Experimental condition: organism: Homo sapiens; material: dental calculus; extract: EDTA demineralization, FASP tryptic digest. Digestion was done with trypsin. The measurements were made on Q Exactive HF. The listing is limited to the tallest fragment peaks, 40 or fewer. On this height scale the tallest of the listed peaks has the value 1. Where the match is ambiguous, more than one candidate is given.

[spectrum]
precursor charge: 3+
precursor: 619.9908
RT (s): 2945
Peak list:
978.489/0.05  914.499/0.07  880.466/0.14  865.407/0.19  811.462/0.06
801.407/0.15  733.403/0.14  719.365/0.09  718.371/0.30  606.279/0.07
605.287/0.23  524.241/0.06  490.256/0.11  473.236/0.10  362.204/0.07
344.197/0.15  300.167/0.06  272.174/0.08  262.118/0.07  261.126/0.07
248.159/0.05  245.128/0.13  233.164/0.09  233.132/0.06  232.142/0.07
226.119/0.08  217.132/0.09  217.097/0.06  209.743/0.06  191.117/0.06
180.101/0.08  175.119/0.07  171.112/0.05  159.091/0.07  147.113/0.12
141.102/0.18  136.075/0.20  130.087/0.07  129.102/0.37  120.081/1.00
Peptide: FNKPFVFLMIEQ(deam)NTK via the M+1 peak
Est. probability: 40%
Not ruled out: FNKPFVFLMIEQ(deam)N(deam)TK, probability 15%; FNKPFVFLMIEQN(deam)TK via the M+1 peak, probability 10%
The 1 Da shift has two readings: isotope or deamidation.
Peak identities (best match):
- imm F, 120.081
- y1-H2O, 129.102
- y1-NH3, 130.087
- y1, 147.113
- y2, 248.159
- b2, 262.118
- y3-H2O, 344.197
- y3, 362.204
- y4-H2O, 473.236
- b6, 733.403
- b7, 880.466